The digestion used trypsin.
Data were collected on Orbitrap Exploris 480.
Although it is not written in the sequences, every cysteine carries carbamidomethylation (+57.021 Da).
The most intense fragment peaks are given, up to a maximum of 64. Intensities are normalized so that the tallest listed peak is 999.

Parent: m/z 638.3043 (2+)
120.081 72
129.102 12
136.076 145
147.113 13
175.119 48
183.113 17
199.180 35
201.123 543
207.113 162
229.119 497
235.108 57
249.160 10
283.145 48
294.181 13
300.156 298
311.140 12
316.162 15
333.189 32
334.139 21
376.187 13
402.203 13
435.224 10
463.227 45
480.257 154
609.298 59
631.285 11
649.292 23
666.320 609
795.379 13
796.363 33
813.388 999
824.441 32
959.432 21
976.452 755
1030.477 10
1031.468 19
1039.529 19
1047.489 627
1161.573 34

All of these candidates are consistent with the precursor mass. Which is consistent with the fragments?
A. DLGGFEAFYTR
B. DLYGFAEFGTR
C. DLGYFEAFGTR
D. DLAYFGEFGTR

D. Ion types: b and y; matched: 3 for A, 7 for B, 6 for C and 10 for D.

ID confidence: near certain, 99%
Peaks accounted for: 120.081 imm F | 136.076 imm Y | 175.119 y(1) | 201.123 a(2) | 207.113 AY-CO internal | 229.119 b(2) | 235.108 AY internal | 283.145 YF-CO internal | 300.156 b(3) | 311.140 YF internal | 316.162 y(3)-NH3 | 333.189 y(3) | 334.139 FGE internal | 480.257 y(4) | 609.298 y(5) | 649.292 b(6)-H2O | 666.320 y(6) | 795.379 y(7)-H2O | 813.388 y(7) | 959.432 y(8)-NH3 | 976.452 y(8) | 1047.489 y(9)